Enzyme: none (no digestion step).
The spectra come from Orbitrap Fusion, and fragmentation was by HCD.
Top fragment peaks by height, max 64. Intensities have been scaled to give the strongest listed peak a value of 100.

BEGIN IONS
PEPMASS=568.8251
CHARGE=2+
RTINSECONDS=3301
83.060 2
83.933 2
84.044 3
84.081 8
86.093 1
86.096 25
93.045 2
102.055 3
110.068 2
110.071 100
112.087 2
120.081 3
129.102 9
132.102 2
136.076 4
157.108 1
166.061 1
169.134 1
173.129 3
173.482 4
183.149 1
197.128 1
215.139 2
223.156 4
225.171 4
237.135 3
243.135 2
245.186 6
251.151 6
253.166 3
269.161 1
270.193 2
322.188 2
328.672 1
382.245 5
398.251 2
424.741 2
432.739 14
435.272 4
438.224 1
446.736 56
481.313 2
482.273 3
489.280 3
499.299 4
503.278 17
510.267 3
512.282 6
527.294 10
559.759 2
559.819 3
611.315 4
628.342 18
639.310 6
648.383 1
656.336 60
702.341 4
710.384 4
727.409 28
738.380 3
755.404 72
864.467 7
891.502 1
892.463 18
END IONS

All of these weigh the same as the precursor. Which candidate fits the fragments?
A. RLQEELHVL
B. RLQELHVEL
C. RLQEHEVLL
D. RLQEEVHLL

The peptide is RLQEEVHLL (D).

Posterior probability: 99%
Matched peaks: 84.04 immonium E-H2O; 86.10 immonium L/I; 102.06 immonium E; 110.07 immonium H; 112.09 immonium R-NH3; 132.10 y1; 223.16 int. HL-CO; 237.14 int. VH; 245.19 y2; 251.15 int. HL; 253.17 b2-NH3; 270.19 b2; 328.67 b5++; 382.25 y3; 398.25 b3; 438.22 b7-NH3++; 446.74 b7++; 481.31 y4; 499.30 a4; 503.28 b8++; 510.27 b4-NH3; 527.29 b4; 559.82 p-H2O++; 628.34 a5; 639.31 b5-NH3; 656.34 b5; 727.41 a6; 738.38 b6-NH3; 755.40 b6; 864.47 a7; 892.46 b7